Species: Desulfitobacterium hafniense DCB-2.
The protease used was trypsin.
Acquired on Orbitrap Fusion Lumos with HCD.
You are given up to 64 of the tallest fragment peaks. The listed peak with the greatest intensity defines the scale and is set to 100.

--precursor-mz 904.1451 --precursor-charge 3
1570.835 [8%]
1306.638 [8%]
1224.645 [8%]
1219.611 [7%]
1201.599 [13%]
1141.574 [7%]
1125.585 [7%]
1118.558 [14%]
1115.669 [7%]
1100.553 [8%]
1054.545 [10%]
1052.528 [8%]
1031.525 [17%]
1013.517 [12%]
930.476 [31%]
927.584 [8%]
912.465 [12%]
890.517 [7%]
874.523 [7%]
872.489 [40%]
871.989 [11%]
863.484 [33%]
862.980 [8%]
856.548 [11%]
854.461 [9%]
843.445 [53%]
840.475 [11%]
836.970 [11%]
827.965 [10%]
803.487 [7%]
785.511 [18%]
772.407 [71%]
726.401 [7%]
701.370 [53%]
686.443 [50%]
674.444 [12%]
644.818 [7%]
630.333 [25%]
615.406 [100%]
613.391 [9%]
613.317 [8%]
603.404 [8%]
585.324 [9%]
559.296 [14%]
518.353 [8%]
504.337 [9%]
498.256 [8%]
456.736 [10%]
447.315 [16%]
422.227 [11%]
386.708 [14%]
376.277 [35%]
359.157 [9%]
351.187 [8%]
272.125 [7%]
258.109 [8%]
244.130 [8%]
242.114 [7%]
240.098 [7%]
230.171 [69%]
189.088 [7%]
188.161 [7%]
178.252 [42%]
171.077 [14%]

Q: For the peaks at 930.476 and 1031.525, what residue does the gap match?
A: Here the gap is 101.049, a match for threonine (T) with its residue mass of 101.048.

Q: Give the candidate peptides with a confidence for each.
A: (+229.16)-AEEAAAASTSTSTSTSTAAVAPAAK(+229.16)
Est. probability: 0.99
Also possible: none in contention

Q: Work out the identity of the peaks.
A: 171.077 [int ST-18]; 189.088 [int ST]; 230.171 [intact tag]; 244.130 [int TAA]; 272.125 [int EAA]; 376.277 [y1]; 447.315 [y2]; 518.353 [y3]; 559.296 [b3]; 615.406 [y4]; 630.333 [b4]; 686.443 [y5]; 701.370 [b5]; 772.407 [b6]; 785.511 [y6]; 843.445 [b7]; 856.548 [y7]; 912.465 [b8-18]; 927.584 [y8]; 930.476 [b8]; 1013.517 [b9-18]; 1031.525 [b9]; 1100.553 [b10-18]; 1115.669 [y10]; 1118.558 [b10]; 1201.599 [b11-18]; 1219.611 [b11]; 1306.638 [b12]

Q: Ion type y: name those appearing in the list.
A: y1, y2, y3, y4, y5, y6, y7, y8 and y10.